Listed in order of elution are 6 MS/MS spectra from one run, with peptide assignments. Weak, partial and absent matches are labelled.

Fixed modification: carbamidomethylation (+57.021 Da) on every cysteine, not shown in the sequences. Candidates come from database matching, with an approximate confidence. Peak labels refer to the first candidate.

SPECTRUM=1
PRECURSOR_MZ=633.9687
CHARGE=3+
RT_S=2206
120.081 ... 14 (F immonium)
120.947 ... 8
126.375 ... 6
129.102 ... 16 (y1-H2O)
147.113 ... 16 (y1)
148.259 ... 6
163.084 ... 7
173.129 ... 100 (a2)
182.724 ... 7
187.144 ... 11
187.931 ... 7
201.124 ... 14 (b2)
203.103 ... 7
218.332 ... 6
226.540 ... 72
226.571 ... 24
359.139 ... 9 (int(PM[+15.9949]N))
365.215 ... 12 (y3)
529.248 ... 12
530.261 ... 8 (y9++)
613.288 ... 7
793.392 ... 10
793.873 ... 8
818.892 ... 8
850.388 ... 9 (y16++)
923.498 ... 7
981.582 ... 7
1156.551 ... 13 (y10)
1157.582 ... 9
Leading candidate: SLGGPM[+15.9949]NAPHEEAVEFAK - strong
Precursor error: +0.5 ppm; Cleavages seen: 5 of 17; Order not shown by the fragments: S1-L2, G3-A8, H10-E15, F16-A17

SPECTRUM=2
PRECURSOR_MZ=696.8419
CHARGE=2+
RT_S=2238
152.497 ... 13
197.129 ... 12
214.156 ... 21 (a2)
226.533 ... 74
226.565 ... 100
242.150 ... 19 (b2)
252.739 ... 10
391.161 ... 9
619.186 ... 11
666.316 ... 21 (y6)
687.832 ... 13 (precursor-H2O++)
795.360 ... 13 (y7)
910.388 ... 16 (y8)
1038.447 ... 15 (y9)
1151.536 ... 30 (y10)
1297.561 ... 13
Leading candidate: QLLQDESGPYSR - strong
Precursor error: +0.8 ppm; Cleavages seen: 5 of 11; Order not shown by the fragments: Q1-L2, S7-R12

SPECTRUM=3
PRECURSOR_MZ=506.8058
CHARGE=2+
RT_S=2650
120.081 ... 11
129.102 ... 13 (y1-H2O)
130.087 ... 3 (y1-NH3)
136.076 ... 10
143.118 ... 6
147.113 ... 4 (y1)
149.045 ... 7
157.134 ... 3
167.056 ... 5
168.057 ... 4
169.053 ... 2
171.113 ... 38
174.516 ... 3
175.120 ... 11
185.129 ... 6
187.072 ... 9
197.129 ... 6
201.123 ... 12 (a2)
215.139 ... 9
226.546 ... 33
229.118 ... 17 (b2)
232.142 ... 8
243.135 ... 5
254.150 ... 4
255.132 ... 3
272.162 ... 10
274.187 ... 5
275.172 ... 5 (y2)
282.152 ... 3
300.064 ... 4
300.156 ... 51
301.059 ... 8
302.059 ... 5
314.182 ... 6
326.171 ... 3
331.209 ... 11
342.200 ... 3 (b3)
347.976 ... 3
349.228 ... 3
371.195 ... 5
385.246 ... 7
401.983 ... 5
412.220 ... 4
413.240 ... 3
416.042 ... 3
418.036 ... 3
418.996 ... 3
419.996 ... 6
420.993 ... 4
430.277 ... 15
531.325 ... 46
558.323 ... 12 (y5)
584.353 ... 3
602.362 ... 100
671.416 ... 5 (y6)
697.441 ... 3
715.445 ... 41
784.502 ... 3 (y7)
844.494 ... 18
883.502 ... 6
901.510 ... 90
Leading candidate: VEILPSVQK - strong
Precursor error: +0.6 ppm; Cleavages seen: 5 of 8; Order not shown by the fragments: V1-E2, P5-V7
Looks chimeric with: IGEIATVVGR (2+, m/z 507.80): b2 171.113, y1 175.120, y2 232.142, b3 300.156, y3 331.209, b4 413.240, y4 430.277, y5 531.325, y6 602.362, y7 715.445, y8 844.494, y9 901.510

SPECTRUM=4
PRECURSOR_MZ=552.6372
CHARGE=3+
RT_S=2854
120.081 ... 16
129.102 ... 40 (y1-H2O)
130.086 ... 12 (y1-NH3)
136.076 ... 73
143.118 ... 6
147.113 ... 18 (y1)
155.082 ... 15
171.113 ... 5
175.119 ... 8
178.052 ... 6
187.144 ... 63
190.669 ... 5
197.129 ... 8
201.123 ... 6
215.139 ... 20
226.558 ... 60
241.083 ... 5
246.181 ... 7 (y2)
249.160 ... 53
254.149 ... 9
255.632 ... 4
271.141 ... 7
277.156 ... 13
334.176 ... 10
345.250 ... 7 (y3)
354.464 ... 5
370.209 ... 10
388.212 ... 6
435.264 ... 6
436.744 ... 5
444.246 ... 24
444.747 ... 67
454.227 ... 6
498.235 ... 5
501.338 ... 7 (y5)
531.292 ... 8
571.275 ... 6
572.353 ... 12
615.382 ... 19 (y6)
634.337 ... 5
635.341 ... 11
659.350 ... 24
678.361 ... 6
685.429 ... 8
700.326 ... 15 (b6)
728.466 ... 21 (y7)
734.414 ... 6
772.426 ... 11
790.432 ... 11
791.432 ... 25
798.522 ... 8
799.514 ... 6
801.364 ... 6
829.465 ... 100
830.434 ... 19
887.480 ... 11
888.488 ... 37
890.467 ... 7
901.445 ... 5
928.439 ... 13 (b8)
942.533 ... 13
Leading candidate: ERGVEEEVINGVVVK - strong
Precursor error: +0.5 ppm; Cleavages seen: 7 of 14; Order not shown by the fragments: E1-E6, E7-V8, G11-V12
Looks chimeric with: YLGLQENIR (2+, m/z 553.30): y1 175.119, b2 277.156, b3 334.176, y4 531.292, y5 659.350, y6 772.426, y8 942.533

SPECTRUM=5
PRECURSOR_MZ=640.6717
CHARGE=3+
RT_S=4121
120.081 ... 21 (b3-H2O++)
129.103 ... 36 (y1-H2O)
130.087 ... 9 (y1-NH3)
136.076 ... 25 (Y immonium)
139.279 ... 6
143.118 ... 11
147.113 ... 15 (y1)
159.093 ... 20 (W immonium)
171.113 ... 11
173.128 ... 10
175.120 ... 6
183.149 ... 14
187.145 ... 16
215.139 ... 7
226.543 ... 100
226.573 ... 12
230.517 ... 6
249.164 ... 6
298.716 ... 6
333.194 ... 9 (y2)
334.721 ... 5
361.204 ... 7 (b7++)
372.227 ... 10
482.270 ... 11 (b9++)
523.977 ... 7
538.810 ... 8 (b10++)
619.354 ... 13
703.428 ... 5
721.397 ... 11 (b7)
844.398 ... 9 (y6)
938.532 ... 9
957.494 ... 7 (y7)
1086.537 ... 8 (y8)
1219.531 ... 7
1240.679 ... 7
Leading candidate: KAGLVDHLEIYYNAWK - strong
Precursor error: -0.4 ppm; Cleavages seen: 6 of 15; Order not shown by the fragments: K1-H7, Y11-A14

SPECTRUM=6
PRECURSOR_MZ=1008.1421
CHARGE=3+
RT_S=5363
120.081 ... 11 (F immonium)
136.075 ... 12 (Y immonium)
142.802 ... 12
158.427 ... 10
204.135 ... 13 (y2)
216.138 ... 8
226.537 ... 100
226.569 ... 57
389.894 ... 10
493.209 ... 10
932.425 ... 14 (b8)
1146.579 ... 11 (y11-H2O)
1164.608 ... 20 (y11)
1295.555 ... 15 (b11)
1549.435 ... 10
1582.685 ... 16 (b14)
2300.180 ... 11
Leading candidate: FAYDHGIQTFDTADIYSNGLSEIM[+15.9949]LGK - weak

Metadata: The biological material was derived from Fomitopsis pinicola. The digesting enzyme was trypsin. Data were collected on Orbitrap Exploris 480.